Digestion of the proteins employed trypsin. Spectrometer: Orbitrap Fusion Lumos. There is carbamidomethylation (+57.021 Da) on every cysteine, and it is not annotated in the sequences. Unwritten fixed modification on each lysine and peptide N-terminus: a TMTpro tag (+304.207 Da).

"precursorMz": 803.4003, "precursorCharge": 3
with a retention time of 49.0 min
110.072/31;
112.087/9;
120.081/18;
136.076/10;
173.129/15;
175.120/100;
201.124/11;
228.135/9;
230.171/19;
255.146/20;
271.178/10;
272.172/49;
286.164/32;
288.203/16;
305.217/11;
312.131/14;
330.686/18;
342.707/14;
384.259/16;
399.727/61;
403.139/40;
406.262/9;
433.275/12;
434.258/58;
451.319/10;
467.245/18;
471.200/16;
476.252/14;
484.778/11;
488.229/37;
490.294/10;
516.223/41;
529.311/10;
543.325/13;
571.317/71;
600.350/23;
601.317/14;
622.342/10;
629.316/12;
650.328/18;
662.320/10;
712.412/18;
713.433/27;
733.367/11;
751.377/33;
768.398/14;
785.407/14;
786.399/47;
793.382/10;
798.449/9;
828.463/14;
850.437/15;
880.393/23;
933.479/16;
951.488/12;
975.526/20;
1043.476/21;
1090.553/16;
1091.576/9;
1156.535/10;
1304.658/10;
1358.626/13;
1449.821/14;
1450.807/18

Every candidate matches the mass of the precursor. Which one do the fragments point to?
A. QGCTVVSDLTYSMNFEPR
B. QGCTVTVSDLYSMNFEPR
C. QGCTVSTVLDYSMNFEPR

Candidate B.

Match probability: 90%
Interpreted peaks: 175.120 (y1), 272.172 (y2), 662.320 (y5), 880.393 (y7), 1043.476 (y8), 1156.535 (y9), 1358.626 (y11), 433.275 (b1), 490.294 (b2), 650.328 (b3), 751.377 (b4), 850.437 (b5), 951.488 (b6), 255.146 (y2-NH3), 733.367 (b4-H2O), 933.479 (b6-H2O), 622.342 (a3), 112.087 (imm(R-NH3)), 120.081 (imm(F)), 136.076 (imm(Y)), 305.217 (tag ion)